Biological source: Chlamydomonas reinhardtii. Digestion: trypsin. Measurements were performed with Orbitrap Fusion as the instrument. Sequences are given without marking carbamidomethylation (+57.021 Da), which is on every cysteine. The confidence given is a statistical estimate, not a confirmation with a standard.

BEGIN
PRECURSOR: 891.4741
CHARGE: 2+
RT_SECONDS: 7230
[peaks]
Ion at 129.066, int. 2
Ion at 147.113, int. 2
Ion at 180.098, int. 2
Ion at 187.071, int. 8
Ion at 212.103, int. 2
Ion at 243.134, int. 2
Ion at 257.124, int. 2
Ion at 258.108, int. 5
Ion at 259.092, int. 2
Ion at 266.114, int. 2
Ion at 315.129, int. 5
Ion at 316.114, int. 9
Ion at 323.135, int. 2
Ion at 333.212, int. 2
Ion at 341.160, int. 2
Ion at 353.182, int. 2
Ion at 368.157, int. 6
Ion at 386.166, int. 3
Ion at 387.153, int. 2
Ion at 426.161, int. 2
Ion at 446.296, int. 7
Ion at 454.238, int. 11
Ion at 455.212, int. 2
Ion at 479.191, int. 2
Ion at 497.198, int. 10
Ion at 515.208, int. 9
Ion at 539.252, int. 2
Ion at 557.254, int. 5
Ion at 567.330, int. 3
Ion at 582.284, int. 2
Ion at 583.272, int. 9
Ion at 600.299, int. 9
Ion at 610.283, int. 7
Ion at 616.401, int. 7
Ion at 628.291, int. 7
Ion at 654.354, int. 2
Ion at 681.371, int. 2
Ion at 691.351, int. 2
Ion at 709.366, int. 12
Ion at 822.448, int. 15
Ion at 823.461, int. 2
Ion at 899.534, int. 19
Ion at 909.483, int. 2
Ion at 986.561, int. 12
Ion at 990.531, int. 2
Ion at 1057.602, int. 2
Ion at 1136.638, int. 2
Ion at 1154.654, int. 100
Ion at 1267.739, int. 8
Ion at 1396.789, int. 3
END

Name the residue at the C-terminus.
That is lysine (K).

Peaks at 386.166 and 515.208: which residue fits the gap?
The separation is 129.042, consistent with glutamate (E) at residue mass 129.043.

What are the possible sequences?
{"AGAGEELPASPWGIISVK": "99%"}

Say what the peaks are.
b2 129.066
y1 147.113
internal GE 187.071
internal EL 243.134
b4 257.124
internal AGE 258.108
internal EE 259.092
internal GAGE 315.129
internal GEE 316.114
y3 333.212
internal PWG 341.160
internal PASP 353.182
b5-H2O 368.157
b5 386.166
internal AGEE 387.153
y4 446.296
b6-H2O 497.198
b6 515.208
internal PWGII 567.330
a7 600.299
b7-H2O 610.283
y6 616.401
b7 628.291
y8 899.534
y9 986.561
y10 1057.602
y11-H2O 1136.638
y11 1154.654
y12 1267.739
y13 1396.789

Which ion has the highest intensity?
You are looking at y11 at m/z 1154.654, which corresponds to the last 11 residues (PASPWGIISVK), charge 1+.